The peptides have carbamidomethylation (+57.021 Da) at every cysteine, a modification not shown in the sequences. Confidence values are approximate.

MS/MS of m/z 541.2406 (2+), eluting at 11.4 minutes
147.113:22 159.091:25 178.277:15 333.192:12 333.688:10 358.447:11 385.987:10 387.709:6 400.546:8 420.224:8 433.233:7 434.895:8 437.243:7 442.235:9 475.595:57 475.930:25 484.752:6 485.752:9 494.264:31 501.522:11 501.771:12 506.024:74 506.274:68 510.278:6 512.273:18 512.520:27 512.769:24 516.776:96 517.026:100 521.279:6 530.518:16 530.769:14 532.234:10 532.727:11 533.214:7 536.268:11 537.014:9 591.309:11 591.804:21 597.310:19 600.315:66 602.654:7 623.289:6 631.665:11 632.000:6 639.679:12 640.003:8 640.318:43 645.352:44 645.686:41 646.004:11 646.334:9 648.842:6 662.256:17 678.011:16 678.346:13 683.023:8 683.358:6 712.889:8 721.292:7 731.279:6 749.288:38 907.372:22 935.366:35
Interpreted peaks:
- 147.113: y1
- 333.192: y2
- 420.224: y3
- 533.214: b4
- 662.256: b5
- 749.288: b6
- 935.366: b7
- 731.279: b6-H2O
- 721.292: a6
- 907.372: a7
- 532.234: precursor-H2O++
- 532.727: precursor-NH3++
- 159.091: immonium W
Best match: RSCEESWK
Assignment confidence: very likely
Monoisotopic mass: 1080.4658 Da; Bonds covered: 4 of 7; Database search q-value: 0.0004; Neutral mass: 1080.467 Da

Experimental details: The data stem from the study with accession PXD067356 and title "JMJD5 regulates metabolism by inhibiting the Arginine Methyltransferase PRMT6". Species listed for the study: Homo sapiens and Mus musculus. Sample details: genotype: JMJD5 wild type. Peptides were generated by digestion with trypsin. The spectra come from Orbitrap Fusion Lumos, and fragmentation was by HCD.